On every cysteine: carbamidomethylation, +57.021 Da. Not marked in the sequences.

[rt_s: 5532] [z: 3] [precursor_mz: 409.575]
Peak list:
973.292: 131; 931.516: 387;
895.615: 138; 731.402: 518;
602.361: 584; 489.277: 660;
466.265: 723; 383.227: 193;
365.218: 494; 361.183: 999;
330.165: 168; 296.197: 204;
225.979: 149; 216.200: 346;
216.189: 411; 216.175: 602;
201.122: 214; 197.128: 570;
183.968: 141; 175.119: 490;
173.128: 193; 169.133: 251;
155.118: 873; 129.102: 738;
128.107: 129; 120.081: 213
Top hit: (+26)-LGVSLELKGER
Probability: 0.90
Modifications: an acetaldehyde adduct on the N-terminus
Share of listed intensity explained: 63%
Bond coverage: 8 of 10
From protein: Small ribosomal subunit protein uS4 (rpsD, B9L6T8)
Location: 15-25
Precursor neutral mass: 1225.703 Da
Order taken from the database: L1-G2, G9-E10
Ions assigned:
ion	m/z
y3	361.183
y8++	466.265
y4	489.277
y5	602.361
b2	197.128
y6	731.402
b4-H2O	365.218
y1	175.119
y8	931.516
a2	169.133
internal SL	201.122
b3	296.197
b4	383.227
internal SL-CO	173.128
internal SLE	330.165

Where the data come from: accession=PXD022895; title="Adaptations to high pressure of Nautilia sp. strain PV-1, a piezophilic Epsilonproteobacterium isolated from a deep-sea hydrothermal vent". Source organism: Nautilia sp. PV-1. The sample: strain: PV-1; material: cells; genome: NZ_CP026530. Cleaved with trypsin. For these measurements the instrument was Q Exactive HF.